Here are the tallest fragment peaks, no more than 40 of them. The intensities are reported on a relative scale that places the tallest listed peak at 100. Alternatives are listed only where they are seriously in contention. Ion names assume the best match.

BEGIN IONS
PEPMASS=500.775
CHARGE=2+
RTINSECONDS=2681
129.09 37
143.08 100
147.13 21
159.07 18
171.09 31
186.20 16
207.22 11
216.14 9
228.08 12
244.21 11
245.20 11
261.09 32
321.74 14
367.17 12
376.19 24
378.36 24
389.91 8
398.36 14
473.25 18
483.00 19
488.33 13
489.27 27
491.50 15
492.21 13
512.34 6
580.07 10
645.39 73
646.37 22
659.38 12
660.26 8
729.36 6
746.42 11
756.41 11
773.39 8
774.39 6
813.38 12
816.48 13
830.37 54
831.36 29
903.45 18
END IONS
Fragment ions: 147.13 = y(1) | 261.09 = y(2) | 376.19 = y(3) | 489.27 = y(4) | 645.39 = y(6) | 773.39 = y(7) | 830.37 = y(8) | 171.09 = b(2) | 228.08 = b(3) | 512.34 = b(6) | 129.09 = y(1)-H2O | 244.21 = y(2)-NH3 | 756.41 = y(7)-NH3 | 378.36 = y(7)-H2O++ | 813.38 = y(8)-NH3 | 143.08 = a(2) | 646.37 = y(6) isotope | 831.36 = y(8) isotope
Likeliest peptide: GLGQGVLDNK, probability 99%
Calculated monoisotopic mass: 999.5349 Da | Intensity explained: 66% | Neutral mass: 999.535 Da

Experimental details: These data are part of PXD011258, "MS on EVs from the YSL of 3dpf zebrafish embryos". In terms of species, the sample is from Danio rerio. The study characterises extracellular vesicles (exosomes) in zebrafish using CD63-pHluorin as a marker. EVs from cultured zebrafish fibroblasts were profiled first. Then EVs from dissociated 3 dpf embryos expressing CD63-pHluorin in the yolk syncytial layer were enriched by GFP-trap and compared with a background pull-down from non-expressing control embryos. Experimental condition: material: extracellular vesicles. Enzymatic digestion was performed using trypsin. For these measurements the instrument was LTQ Orbitrap and fragmentation was done by HCD. MS2 resolution: low (0.5 m/z tolerance).